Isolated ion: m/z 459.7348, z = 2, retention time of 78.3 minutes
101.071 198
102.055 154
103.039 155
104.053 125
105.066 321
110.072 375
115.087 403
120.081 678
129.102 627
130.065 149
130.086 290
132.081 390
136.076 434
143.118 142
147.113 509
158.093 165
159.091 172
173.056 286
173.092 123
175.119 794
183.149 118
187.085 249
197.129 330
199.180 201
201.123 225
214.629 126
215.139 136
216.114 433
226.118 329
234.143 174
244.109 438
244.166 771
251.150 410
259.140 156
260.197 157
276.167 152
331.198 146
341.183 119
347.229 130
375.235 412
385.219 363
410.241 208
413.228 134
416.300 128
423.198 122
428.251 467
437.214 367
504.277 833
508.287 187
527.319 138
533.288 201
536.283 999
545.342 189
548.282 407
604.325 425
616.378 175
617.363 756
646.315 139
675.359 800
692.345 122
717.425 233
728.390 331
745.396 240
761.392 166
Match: GWAAVQMR
Confidence: very strong, 98%
Next best: none
Monoisotopic mass: 917.4542 Da | Error: +1.0 ppm | Explained intensity: 19% | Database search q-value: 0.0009 | Protein: Trafficking protein particle complex subunit 9 (TRAPPC9, Q96Q05) | Location: 455-462 | Protein's organism: Homo sapiens | Neutral mass: 917.455 Da
Peaks accounted for:
y6 675.36
y1 175.12
b2 244.11
a2 216.11
y5 604.33
y4 533.29
imm(Q) 101.07
imm(W) 159.09
y1-NH3 158.09
imm(M) 104.05
Likely also present: LHGEVPQIEVTR, 3+, precursor 459.92. Ions: b2 251.15, y2 276.17, y3 375.24, b4 437.21, y4 504.28, b5 536.28, y5 617.36, b7 761.39

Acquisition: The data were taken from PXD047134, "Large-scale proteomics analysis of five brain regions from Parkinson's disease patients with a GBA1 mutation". The material is from Homo sapiens. Recorded for this sample: material: brain tissue; clinical group: idiopathic Parkinson's disease. Digestion enzyme: trypsin. MS instrument: Q Exactive HF | fragmentation: HCD.